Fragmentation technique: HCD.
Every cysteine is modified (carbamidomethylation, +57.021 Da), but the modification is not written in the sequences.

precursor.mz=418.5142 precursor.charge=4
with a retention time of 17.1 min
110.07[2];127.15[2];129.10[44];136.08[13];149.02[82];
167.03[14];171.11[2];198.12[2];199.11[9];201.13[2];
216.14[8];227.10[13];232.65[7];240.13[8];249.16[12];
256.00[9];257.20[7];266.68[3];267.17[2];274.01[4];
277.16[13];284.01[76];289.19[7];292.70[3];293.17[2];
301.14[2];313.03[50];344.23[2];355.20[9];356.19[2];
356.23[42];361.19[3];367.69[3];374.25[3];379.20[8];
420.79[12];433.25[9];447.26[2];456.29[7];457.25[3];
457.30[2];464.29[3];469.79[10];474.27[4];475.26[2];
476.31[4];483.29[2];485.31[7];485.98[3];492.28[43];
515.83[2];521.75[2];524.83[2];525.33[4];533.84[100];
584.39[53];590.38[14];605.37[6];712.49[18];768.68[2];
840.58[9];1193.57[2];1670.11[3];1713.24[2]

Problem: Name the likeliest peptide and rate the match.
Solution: SKYLLPEKKPLARK (99%)

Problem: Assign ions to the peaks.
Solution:
129.10,y1-H2O+
136.08,Imm-Y
198.12,b2-H2O+
199.11,b2-NH3+
216.14,b2+
227.10,internal PE
249.16,internal YL-CO
257.20,internal KK
277.16,internal YL
292.70,y5++
355.20,internal PEK
356.23,y9+++
361.19,b3-H2O+
374.25,y3+
379.20,b3+
420.79,y7++
464.29,a4+
474.27,b4-H2O+
475.26,b4-NH3+
476.31,y8-H2O++
483.29,internal PEKK
485.31,y8++
485.98,y12+++
492.28,b4+
524.83,y9-H2O++
525.33,y9-NH3++
533.84,y9++
584.39,y5+
590.38,y10++
605.37,b5+
712.49,y6+
840.58,y7+

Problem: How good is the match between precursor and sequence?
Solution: The expected m/z is 418.5134, making the error +2.0 ppm.

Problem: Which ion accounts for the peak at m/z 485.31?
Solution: You are looking at y8++ at m/z 485.31, which corresponds to the last 8 residues (EKKPLARK), charge 2+.

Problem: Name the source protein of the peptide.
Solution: Ankyrin repeat domain-containing protein 55 (ANKRD55, Q3KP44), residues 414 to 427.